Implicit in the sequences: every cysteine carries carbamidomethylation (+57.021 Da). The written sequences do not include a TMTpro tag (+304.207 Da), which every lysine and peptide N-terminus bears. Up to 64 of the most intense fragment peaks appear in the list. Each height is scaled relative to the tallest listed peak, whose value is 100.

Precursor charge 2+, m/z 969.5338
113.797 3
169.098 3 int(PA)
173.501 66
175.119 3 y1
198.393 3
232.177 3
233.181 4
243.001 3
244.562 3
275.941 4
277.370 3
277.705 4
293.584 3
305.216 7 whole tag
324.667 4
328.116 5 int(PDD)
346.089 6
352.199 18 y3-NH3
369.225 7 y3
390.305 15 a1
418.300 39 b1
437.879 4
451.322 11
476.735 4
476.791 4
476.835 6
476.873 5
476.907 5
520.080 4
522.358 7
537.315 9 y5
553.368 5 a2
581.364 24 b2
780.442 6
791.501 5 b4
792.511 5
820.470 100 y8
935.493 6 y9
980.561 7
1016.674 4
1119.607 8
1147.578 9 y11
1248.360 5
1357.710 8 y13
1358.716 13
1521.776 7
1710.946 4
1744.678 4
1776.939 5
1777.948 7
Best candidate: IYPLPDDPSVPAPPR
Chance of being right: 99%
PTMs: only the fixed ones; Elemental formula: C84[13C]7H141N19[15N]2O25; Monoisotopic mass: 1937.0583 Da; Precursor error: -2.7 ppm; Explained intensity: 53%; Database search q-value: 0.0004; Species: Mus musculus; Observed mass: 1937.053 Da; Order not fixed by the main ion series: P3-L4, P5-D6, P8-V10, P11-A12

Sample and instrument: Sample source (organism): Mus musculus. Cells lysed in 2% SDS/TCEP buffer with protease and phosphatase inhibitors, boiled, clarified; protein digested and analysed by LC-MS/MS on an Orbitrap Fusion, likely isobaric-labelled multiplexes with peptide fractions. The protein sample was treated with trypsin for digestion. Acquired on Orbitrap Fusion with HCD.